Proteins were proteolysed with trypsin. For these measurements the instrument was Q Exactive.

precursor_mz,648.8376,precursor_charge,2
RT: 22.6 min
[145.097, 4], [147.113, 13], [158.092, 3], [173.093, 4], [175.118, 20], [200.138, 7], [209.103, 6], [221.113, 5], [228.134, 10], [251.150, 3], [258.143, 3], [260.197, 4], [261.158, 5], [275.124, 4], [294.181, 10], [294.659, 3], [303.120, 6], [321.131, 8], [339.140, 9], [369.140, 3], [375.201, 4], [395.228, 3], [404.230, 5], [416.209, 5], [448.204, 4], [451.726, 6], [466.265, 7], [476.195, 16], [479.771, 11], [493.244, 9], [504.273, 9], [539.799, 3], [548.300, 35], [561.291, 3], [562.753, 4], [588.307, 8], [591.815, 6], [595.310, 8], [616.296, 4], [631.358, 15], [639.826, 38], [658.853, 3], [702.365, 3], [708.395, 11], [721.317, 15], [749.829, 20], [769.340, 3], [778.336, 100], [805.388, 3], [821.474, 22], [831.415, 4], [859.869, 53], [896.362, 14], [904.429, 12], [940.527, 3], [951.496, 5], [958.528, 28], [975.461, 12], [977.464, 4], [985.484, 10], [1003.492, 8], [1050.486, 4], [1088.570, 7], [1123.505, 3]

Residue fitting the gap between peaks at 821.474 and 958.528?
It works out to 137.054, which fits histidine (H) (residue mass 137.059).

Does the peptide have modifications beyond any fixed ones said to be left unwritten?
Negative.

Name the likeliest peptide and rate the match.
NSHHIIEATFK
How sure: 99%
Also possible: none found

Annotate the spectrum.
145.097: internal AT-CO
147.113: y1
173.093: internal AT
251.150: internal HI
275.124: internal HH
294.181: y2
321.131: b3-H2O
339.140: b3
395.228: y3
416.209: b7²⁺
448.204: a4
451.726: b8²⁺
466.265: y4
476.195: b4
479.771: y8²⁺
493.244: b9-H2O²⁺
548.300: y9²⁺
591.815: y10²⁺
595.310: y5
639.826: p-H2O²⁺
702.365: b6
708.395: y6
821.474: y7
831.415: b7
940.527: y8-H2O
958.528: y8
985.484: b9-H2O
1003.492: b9